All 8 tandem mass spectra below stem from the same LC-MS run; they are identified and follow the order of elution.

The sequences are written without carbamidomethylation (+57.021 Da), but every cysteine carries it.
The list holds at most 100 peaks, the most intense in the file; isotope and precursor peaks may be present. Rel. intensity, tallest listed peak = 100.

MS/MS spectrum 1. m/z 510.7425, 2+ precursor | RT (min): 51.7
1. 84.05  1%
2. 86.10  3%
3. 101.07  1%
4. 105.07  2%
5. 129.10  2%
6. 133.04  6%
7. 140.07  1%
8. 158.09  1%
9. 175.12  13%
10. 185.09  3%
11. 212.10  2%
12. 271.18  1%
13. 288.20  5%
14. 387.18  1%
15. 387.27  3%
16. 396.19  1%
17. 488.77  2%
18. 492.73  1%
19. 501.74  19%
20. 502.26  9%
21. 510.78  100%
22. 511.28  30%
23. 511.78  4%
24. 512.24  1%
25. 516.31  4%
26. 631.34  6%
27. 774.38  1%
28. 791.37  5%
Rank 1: QTCDEVLR
Estimated probability: 99%
Other candidates: none found
Chemical formula: C40H69N13O16S
Peak labels: 175.12 [y1], 288.20 [y2], 387.27 [y3], 516.31 [y4], 631.34 [y5], 791.37 [y6], 396.19 [y6++], 158.09 [y1-NH3], 271.18 [y2-NH3], 387.18 [y6-H2O++], 212.10 [b2-H2O], 101.07 [a1], 501.74 [p-H2O++], 84.05 [imm. E-H2O], 86.10 [imm. L/I], 133.04 [imm. C(cam)]

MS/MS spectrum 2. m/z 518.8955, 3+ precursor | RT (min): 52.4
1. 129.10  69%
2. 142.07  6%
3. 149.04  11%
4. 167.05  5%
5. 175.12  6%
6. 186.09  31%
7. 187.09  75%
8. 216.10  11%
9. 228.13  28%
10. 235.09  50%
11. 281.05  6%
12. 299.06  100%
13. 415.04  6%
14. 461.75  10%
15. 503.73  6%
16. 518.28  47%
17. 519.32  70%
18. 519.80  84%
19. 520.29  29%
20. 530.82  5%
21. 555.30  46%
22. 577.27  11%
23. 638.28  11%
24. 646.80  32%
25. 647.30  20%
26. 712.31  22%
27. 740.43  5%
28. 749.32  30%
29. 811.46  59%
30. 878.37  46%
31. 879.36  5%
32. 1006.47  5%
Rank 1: MMNTAKEGDEAMAR
Estimated probability: 99%
Other candidates: none found
Chemical formula: C60H103N19O23S3
Peak labels: 175.12 [y1], 577.27 [y5], 749.32 [y7], 878.37 [y8], 1006.47 [y9], 503.73 [y9++], 646.80 [y12++], 712.31 [y13++], 638.28 [y12-NH3++], 235.09 [a2], 647.30 [y12++ M+1]

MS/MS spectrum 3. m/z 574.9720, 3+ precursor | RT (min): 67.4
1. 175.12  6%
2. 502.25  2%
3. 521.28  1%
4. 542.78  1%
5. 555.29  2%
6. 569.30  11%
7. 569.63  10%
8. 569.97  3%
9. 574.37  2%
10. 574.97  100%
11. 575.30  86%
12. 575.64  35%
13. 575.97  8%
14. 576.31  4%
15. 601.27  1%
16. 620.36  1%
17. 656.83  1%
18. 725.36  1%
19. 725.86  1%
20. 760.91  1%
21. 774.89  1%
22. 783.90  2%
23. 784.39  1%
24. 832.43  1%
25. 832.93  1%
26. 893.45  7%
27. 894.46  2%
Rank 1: RGGSENVLRDEVHVR
Estimated probability: 90%
Other candidates: none found
Chemical formula: C70H119N27O24
Peak labels: 175.12 [y1], 783.90 [y14++], 601.27 [b6], 542.78 [b10++], 656.83 [b12++], 725.36 [b13++], 774.89 [b14++], 893.45 [y7-NH3], 569.30 [p-NH3+++], 574.97 [p+++], 569.63 [p-NH3+++ M+1], 569.97 [p-NH3+++ M+2], 575.30 [p+++ M+1], 575.64 [p+++ M+2], 575.97 [p+++ M+3], 725.86 [b13++ M+1], 784.39 [y14++ M+1], 894.46 [y7-NH3 M+1]

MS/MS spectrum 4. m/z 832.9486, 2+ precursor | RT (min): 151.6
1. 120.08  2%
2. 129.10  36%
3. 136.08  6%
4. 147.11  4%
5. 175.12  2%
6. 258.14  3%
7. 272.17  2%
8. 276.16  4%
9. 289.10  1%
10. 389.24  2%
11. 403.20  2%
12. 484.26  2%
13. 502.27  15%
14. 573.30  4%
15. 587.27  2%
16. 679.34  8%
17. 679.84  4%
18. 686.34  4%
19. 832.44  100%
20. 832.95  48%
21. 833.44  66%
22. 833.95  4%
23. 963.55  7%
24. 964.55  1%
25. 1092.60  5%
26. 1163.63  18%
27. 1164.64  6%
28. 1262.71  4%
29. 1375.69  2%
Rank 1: [Gln->pyro-Glu]-QYKVAEGEFLKIEK
Estimated probability: 99%
Other candidates: none found
Chemical formula: C78H121N17O23
Peak labels: 147.11 [y1], 276.16 [y2], 389.24 [y3], 963.55 [y8], 1092.60 [y9], 1163.63 [y10], 1262.71 [y11], 403.20 [b3], 502.27 [b4], 573.30 [b5], 129.10 [y1-H2O], 258.14 [y2-H2O], 484.26 [b4-H2O], 832.95 [p++], 120.08 [imm. F], 136.08 [imm. Y], 833.44 [p++ M+1], 833.95 [p++ M+2], 964.55 [y8 M+1], 1164.64 [y10 M+1]

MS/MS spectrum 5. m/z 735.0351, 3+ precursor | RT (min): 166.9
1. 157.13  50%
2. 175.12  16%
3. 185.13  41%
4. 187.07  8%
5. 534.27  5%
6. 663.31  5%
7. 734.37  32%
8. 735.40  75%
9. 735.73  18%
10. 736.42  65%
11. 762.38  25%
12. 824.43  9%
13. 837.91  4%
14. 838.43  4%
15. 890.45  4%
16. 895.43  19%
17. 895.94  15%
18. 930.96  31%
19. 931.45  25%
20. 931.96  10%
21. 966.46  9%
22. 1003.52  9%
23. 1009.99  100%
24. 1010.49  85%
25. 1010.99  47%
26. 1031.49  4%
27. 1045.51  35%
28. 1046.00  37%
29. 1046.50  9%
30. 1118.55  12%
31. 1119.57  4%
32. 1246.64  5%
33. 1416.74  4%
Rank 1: IASAADEEGLKDLQVEMIDR
Estimated probability: 99%
Other candidates: none found
Chemical formula: C92H155N25O35S
Peak labels: 175.12 [y1], 534.27 [y4], 663.31 [y5], 762.38 [y6], 1003.52 [y8], 1118.55 [y9], 1246.64 [y10], 1416.74 [y12], 837.91 [y14++], 895.43 [y15++], 930.96 [y16++], 966.46 [y17++], 1009.99 [y18++], 1045.51 [y19++], 185.13 [b2], 157.13 [a2], 187.07 [internal-AD], 895.94 [y15++ M+1], 931.45 [y16++ M+1], 1010.49 [y18++ M+1], 1010.99 [y18++ M+2], 1046.00 [y19++ M+1], 1046.50 [y19++ M+2]

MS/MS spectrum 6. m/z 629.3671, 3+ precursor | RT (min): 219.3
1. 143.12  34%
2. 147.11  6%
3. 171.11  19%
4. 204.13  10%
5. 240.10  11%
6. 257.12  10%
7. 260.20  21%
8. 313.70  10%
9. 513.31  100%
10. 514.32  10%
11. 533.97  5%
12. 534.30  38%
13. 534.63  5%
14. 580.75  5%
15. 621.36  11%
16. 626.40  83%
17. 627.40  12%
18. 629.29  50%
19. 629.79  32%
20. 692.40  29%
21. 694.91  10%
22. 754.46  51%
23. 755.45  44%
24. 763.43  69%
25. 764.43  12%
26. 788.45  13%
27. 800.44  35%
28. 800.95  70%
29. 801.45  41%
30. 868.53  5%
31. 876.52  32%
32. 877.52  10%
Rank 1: RAATILQQQLAAFVDLK
Estimated probability: 99%
Other candidates: none found
Chemical formula: C85H144N24O24
Peak labels: 147.11 [y1], 260.20 [y2], 621.36 [y5], 692.40 [y6], 763.43 [y7], 876.52 [y8], 513.31 [b5], 626.40 [b6], 313.70 [b6++], 754.46 [b7], 257.12 [internal-QQ], 514.32 [b5 M+1], 627.40 [b6 M+1], 764.43 [y7 M+1], 877.52 [y8 M+1]

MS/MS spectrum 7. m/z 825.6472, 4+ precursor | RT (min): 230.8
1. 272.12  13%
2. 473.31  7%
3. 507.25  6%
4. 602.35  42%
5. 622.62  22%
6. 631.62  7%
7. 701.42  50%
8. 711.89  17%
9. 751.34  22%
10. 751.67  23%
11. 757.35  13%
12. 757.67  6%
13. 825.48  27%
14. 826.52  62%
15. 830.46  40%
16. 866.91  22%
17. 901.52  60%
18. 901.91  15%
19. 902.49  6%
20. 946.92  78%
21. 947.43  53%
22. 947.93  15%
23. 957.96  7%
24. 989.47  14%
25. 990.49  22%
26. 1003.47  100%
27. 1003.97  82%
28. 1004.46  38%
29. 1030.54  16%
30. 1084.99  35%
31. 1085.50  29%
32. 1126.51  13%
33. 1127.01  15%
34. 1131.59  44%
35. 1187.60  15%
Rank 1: SADLEHIRQVMHEADCLYTEAEVEAAIAK
Estimated probability: 90%
Other candidates: none found
Chemical formula: C140H223N39O49S2
Peak labels: 473.31 [y5], 602.35 [y6], 701.42 [y7], 830.46 [y8], 1030.54 [y10], 1131.59 [y11], 866.91 [b15++], 946.92 [b16++], 631.62 [b16+++], 1003.47 [b17++], 1084.99 [b18++], 757.35 [b19+++], 1126.51 [b19-H2O++], 272.12 [internal-EAA], 947.43 [b16++ M+1], 947.93 [b16++ M+2], 1003.97 [b17++ M+1], 1127.01 [b19-H2O++ M+1]

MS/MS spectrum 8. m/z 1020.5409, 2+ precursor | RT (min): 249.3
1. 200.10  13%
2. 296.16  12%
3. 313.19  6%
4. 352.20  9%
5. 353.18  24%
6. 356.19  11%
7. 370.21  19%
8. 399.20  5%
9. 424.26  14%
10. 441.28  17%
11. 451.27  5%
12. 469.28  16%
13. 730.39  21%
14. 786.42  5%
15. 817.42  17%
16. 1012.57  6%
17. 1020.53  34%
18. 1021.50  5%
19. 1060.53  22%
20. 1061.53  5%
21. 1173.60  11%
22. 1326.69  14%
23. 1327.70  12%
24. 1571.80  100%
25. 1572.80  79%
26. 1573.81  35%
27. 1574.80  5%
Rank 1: QALGVPGMLLGWSPLMQNK
Estimated probability: 90%
Other candidates: none found
Chemical formula: C92H150N24O24S2
Peak labels: 730.39 [y6], 817.42 [y7], 1060.53 [y9], 1173.60 [y10], 1571.80 [y14], 200.10 [b2], 313.19 [b3], 370.21 [b4], 469.28 [b5], 296.16 [b3-NH3], 352.20 [b4-H2O], 353.18 [b4-NH3], 451.27 [b5-H2O], 441.28 [a5], 399.20 [internal-PGML], 1061.53 [y9 M+1], 1572.80 [y14 M+1], 1573.81 [y14 M+2]

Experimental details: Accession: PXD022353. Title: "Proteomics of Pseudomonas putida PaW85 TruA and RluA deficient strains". Sample origin: Pseudomonas putida KT2440. Conditions of this sample: strain: PaW85 (KT2440 isogenic); material: whole cells; genotype: truA deletion; medium: M9 glucose + casamino acids; time: mid-log phase. Digested with trypsin. Spectra from LTQ Orbitrap XL.